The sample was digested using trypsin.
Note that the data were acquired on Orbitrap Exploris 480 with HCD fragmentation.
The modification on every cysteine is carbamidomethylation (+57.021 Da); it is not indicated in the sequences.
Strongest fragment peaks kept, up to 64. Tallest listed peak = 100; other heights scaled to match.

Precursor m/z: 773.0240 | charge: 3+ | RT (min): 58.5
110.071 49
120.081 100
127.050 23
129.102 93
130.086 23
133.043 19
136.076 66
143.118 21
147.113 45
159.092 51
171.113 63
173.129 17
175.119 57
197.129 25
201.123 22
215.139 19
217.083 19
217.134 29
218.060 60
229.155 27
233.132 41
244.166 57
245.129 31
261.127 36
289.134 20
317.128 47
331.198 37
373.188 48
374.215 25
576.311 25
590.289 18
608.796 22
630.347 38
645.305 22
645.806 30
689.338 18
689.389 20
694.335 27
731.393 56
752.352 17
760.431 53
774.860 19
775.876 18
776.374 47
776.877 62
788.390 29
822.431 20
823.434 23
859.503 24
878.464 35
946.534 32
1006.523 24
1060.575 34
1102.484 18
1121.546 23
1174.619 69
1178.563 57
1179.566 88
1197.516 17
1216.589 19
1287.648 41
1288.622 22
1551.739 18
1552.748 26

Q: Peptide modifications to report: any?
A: Yes, specifically deamidation on N11.

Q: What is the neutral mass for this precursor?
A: Computed: 2316.050 Da. Method: (m/z − 1.00728) × 3.

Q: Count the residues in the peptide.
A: 21 residues in total.

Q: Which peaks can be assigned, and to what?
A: y_1 +K at 147.113; y_2 +P at 244.166; y_3 +S at 331.198; y_6 +GEI at 630.347; y_7 +T at 731.393; y_8 +F at 878.464; y_10 +GA at 1006.523; y_11 +N(deam) at 1121.546; y_20(2+) at 1102.484; b_2 +LG at 171.113; b_7 at 752.352; y_1-H2O at 129.102; y_1-NH3 at 130.086; a_2 at 143.118; immonium H at 110.071; immonium F at 120.081; immonium W at 159.092

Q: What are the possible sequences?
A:
  LGAQNMHWEEN(deam)GAFTGEISPK	very high, 98%

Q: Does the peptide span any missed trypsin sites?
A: No site was missed.

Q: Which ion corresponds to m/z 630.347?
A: The signal at m/z 630.347 corresponds to y_6, namely the last 6 residues (GEISPK), charge 1+.

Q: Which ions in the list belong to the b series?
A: b2 and b7.